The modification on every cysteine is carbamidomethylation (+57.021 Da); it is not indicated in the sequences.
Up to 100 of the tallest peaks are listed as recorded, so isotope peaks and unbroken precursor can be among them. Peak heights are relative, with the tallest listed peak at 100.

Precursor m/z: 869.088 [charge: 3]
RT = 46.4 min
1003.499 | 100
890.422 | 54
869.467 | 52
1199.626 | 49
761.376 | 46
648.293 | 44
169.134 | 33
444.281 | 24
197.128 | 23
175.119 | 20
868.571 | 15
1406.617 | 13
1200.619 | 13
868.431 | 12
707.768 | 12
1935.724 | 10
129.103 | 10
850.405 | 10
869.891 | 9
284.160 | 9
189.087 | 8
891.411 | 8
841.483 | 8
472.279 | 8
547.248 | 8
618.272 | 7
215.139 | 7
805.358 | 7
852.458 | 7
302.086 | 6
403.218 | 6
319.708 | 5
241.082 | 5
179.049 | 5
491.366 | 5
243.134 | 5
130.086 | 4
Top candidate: STITEEQKSESGEPVLELTENER
Match confidence: probable
Could also be: none
Mods: none; Backbone bonds with an ion: 9 of 22; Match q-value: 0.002; From protein: GrpE protein homolog (LOC551769, A0A7M7GSS6); Residues: 50-72; Organism: Apis mellifera; Neutral mass: 2604.242 Da; Peptide ends: one end was not made by the enzyme; Order not shown by the fragments: S1-T2, I3-T4, E5-E13, P14-V15, E20-E22
Ions assigned:
m/z 1003.499: y8
m/z 890.422: y7
m/z 1199.626: y10
m/z 761.376: y6
m/z 648.293: y5
m/z 169.134: internal PV-CO
m/z 197.128: internal PV
m/z 175.119: y1
m/z 1406.617: b13
m/z 284.160: b3-H2O
m/z 189.087: b2
m/z 547.248: y4
m/z 215.139: internal TI
m/z 403.218: b4
m/z 243.134: internal LE

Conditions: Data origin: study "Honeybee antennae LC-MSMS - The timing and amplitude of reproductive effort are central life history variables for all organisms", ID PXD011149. In terms of species, the sample is from Apis mellifera. For digestion, trypsin was used. Instrument: Q Exactive.